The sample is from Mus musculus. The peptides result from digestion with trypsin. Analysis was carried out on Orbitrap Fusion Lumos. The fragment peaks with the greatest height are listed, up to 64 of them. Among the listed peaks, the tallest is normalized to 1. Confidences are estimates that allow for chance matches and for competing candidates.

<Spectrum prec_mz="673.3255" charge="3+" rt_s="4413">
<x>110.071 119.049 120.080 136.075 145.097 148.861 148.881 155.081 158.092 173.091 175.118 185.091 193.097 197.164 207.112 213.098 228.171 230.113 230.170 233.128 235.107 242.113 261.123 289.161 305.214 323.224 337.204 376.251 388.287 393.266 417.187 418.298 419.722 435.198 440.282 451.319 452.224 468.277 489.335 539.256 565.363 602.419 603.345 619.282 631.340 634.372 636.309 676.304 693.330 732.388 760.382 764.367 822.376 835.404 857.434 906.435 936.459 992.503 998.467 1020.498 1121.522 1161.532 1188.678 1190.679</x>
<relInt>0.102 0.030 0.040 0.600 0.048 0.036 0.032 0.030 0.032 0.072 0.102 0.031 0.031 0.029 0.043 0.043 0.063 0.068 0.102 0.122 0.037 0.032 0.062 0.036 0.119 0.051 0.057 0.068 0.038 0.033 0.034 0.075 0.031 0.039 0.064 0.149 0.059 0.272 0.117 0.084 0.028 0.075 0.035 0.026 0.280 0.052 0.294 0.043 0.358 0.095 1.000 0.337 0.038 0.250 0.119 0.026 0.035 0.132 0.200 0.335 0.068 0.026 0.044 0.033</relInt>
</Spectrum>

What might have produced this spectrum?
[+304.2071]-YYEPYYAAGPSYGGR - 99%

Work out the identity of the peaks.
760.382: b3, 136.075: immonium Y, 693.330: y7, 764.367: y8, 1020.498: b5, 636.309: y6, 631.340: b2, 468.277: b1, 835.404: y9, 998.467: y10, 992.503: a5, 233.128: PY-CO internal, 305.214: tag ion, 857.434: b4, 175.118: y1, 732.388: a3, 539.256: y5, 440.282: a1, 261.123: PY internal, 452.224: y4, 207.112: YA-CO internal, 676.304: y7-NH3, 435.198: y4-NH3, 235.107: YA internal, 289.161: y3, 603.345: a2, 158.092: y1-NH3, 242.113: GPS internal, 185.091: PS internal, 155.081: GP internal, 619.282: y6-NH3, 1161.532: y11

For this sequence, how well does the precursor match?
Error in ppm: +0.2 (calculated m/z 673.3254).

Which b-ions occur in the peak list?
b1, b2, b3, b4 and b5.

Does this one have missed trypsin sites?
There are none.